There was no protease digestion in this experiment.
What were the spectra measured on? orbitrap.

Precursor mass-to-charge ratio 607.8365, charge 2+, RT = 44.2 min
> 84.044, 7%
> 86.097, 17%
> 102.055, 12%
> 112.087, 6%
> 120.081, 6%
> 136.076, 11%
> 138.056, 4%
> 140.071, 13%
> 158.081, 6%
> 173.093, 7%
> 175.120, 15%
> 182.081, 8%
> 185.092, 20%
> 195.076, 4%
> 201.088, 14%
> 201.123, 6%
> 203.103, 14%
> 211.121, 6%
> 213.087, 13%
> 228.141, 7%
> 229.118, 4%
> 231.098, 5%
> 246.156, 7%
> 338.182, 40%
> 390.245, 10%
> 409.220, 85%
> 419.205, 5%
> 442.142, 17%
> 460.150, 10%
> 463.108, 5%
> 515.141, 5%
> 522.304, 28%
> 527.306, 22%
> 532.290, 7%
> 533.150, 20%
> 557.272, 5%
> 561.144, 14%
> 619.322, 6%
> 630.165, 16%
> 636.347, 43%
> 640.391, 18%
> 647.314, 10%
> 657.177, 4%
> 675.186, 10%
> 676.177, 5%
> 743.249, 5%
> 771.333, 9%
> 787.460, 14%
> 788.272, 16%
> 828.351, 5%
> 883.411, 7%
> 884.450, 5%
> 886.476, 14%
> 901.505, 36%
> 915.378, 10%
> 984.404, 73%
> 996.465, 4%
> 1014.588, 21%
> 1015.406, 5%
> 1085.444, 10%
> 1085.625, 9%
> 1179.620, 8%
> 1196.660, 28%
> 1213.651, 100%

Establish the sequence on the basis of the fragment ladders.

Precursor neutral mass is 1213.658 Da (m/z 607.8365, charge state 2+).

y series, read from the C-terminus, starting from water plus a proton (19.018):
y1 175.120: +156.102 = R
y3 390.245: +215.125 = a gap that may be K + S (this step gives no order)
y4 527.306: +137.061 = H
y5 640.391: +113.085 = L/I
y6 787.460: +147.069 = F
y7 901.505: +114.045 = N
y8 1014.588: +113.083 = L/I
y9 1085.625: +71.037 = A
Between the last y ion and the whole peptide (MH+): 129.04 = E

Combined: EALNFLH(215.125 Da)R. These steps give only the mass of each gap. Mass does not tell L from I, so L stands for either.

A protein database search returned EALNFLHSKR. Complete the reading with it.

Gap 215.125 -> SK (215.127)
Whole peptide: calculated 1213.657 Da, measured 1213.658.

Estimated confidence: 99%
Fragment annotation:
338.182 LHS internal
901.505 y7
527.306 y4
1014.588 y8
640.391 y5
86.097 imm L/I
175.120 y1
201.088 b2
787.460 y6
102.055 a1
390.245 y3
1085.625 y9
84.044 imm E-H2O
173.093 a2
112.087 imm R-NH3
120.081 imm F
557.272 b5-H2O